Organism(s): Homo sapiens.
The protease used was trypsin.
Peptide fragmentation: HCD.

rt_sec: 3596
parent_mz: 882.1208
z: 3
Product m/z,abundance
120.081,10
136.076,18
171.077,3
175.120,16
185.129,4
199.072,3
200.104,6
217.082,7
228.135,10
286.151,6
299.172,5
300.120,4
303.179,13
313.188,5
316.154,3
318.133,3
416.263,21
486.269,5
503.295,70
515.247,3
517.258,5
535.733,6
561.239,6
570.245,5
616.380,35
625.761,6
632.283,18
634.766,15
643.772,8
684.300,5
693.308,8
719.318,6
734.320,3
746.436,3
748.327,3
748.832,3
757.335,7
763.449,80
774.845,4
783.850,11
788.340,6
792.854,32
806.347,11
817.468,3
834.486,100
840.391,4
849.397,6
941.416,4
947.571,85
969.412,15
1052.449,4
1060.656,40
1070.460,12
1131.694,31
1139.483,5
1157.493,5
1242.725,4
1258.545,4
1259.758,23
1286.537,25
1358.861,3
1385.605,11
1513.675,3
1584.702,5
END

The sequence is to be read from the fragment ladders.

With a charge of 3+, the precursor at m/z 882.1208 amounts to 2643.341 Da as a neutral molecule.

Series: y; read from: C-terminus; start: water plus a proton (19.018):
y1 175.120: +156.102 = R
y2 303.179: +128.059 = Q
y3 416.263: +113.084 = L/I
y4 503.295: +87.032 = S
y5 616.380: +113.085 = L/I
y6 763.449: +147.069 = F
y7 834.486: +71.037 = A
y8 947.571: +113.085 = L/I
y9 1060.656: +113.085 = L/I
y10 1131.694: +71.038 = A
y11 1259.758: +128.064 = Q
Mass difference, last y ion to MH+: 1384.59 = an unresolved gap

Stepping through the b ions from the N-terminus, beginning from a proton (1.007):
b(n) 517.258: +516.251 = an unresolved gap
b(n) 632.283: +115.025 = D
b(n) 719.318: +87.035 = S
b(n) 806.347: +87.029 = S
b(n) 969.412: +163.065 = Y
b(n) 1070.460: +101.048 = T
b(n) 1157.493: +87.033 = S
b(n) 1286.537: +129.044 = E
b(n) 1385.605: +99.068 = V
b(n) 1513.675: +128.070 = Q
b(n) 1584.702: +71.027 = A

Sequence with mass gaps: [gap 516.251]DSSYTSEVQALLAFLSLQR. Read L as L or I.

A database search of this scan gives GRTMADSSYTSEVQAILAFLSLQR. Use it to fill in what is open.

The gap of 516.251 is GRTMA, calculated 516.248.
Peptide mass: 2643.333 Da (calculated).

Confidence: very high, 99%
Assignments: 120.081 (imm. F), 136.076 (imm. Y), 175.120 (y1+), 185.129 (int(AI)), 199.072 (int(SE-H2O)), 200.104 (int(QA)), 217.082 (int(SE)), 228.135 (int(VQ)), 286.151 (y2-NH3+), 299.172 (int(VQA)), 300.120 (int(TSE-H2O)), 303.179 (y2+), 313.188 (int(QAI)), 318.133 (int(TSE)), 416.263 (y3+), 486.269 (y4-NH3+), 503.295 (y4+), 517.258 (b5+), 535.733 (b10++), 570.245 (b11-H2O++), 616.380 (y5+), 632.283 (b6+), 634.766 (b12-H2O++), 643.772 (b12++), 684.300 (b13-H2O++), 693.308 (b13++), 719.318 (b7+), 748.327 (b14-H2O++), 748.832 (b14-H2O++ isotope), 757.335 (b14++), 763.449 (y6+), 783.850 (b15-H2O++), 788.340 (b8-H2O+), 792.854 (b15++), 806.347 (b8+), 817.468 (y7-NH3+), 834.486 (y7+), 840.391 (b16-H2O++), 849.397 (b16++), 941.416 (a9+), 947.571 (y8+), 969.412 (b9+), 1052.449 (b10-H2O+), 1060.656 (y9+), 1070.460 (b10+), 1131.694 (y10+), 1139.483 (b11-H2O+), 1157.493 (b11+), 1242.725 (y11-NH3+), 1258.545 (a12+), 1259.758 (y11+), 1286.537 (b12+), 1385.605 (b13+), 1513.675 (b14+), 1584.702 (b15+)